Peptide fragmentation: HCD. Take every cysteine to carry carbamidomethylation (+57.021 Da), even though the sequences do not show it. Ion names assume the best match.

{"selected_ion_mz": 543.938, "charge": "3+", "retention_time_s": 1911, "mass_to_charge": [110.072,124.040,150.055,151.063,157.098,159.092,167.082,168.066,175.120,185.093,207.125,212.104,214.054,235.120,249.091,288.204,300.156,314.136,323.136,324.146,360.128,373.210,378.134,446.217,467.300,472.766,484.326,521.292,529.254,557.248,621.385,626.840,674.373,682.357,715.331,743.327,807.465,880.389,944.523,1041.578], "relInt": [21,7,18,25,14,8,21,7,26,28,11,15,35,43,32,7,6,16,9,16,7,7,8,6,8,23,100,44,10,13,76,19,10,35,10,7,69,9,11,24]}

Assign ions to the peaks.
175.120 is y1, 288.204 is y2, 484.326 is y4, 621.385 is y5, 807.465 is y6, 944.523 is y7, 472.766 is y7²⁺, 1041.578 is y8, 521.292 is y8²⁺, 626.840 is y10²⁺, 249.091 is b2, 378.134 is b3, 467.300 is y4-NH3, 682.357 is y11-H2O²⁺, 185.093 is b2-CH4SO, 314.136 is b3-CH4SO, 207.125 is internal PH-CO, 212.104 is internal PN, 235.120 is internal PH, 324.146 is internal HW, 446.217 is internal PNPH, 110.072 is imm(H), 159.092 is imm(W)

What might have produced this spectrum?
TM[+15.9949]EPNPHWHPVLR
Probability: 0.99